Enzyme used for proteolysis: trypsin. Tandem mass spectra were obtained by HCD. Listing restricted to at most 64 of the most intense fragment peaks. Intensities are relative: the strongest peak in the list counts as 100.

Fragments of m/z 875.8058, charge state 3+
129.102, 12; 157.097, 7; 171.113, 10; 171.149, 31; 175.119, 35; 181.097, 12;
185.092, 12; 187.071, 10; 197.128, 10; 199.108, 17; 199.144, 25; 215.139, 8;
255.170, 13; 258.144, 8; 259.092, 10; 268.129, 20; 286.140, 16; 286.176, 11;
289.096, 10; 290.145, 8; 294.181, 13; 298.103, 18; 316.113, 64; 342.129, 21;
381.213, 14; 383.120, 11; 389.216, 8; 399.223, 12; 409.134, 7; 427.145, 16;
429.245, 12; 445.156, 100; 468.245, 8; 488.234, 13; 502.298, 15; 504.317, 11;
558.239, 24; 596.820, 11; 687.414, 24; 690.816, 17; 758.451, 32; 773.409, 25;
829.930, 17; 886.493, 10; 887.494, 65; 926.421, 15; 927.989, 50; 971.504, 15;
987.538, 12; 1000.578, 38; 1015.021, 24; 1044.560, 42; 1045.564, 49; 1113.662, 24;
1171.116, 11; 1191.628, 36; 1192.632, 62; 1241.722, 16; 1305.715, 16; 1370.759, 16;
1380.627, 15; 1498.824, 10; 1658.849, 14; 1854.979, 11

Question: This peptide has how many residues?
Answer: 24 residues.

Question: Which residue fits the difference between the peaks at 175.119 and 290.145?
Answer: The peaks are 115.026 apart, matching aspartate (D) with residue mass 115.027.

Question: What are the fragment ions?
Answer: [(171.149, "a2"), (175.119, "y1"), (199.144, "b2"), (268.129, "internal SPT-H2O"), (286.140, "internal SPT"), (286.176, "b3"), (290.145, "y2"), (389.216, "y3"), (399.223, "internal SPTI"), (502.298, "y4"), (687.414, "y6"), (758.451, "y7"), (829.930, "y14++"), (887.494, "y8"), (927.989, "y16++"), (971.504, "y17++"), (1000.578, "y9"), (1015.021, "y18++"), (1113.662, "y10"), (1241.722, "y11"), (1370.759, "y12"), (1498.824, "y13"), (1658.849, "y14"), (1854.979, "y16")]

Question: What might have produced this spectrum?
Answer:
1. VVSPTISSPVC[Carbamidomethyl]QEQLIEAGKLVDR: 0.99

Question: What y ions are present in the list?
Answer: y1, y2, y3, y4, y6, y7, y8, y9, y10, y11, y12, y13, y14, y16, y17 and y18.

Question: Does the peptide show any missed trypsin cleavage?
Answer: 1 found, after K20.

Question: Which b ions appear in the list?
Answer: b2 and b3.

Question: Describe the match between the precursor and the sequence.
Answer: Theoretical m/z = 875.8021, thus error = +4.3 ppm.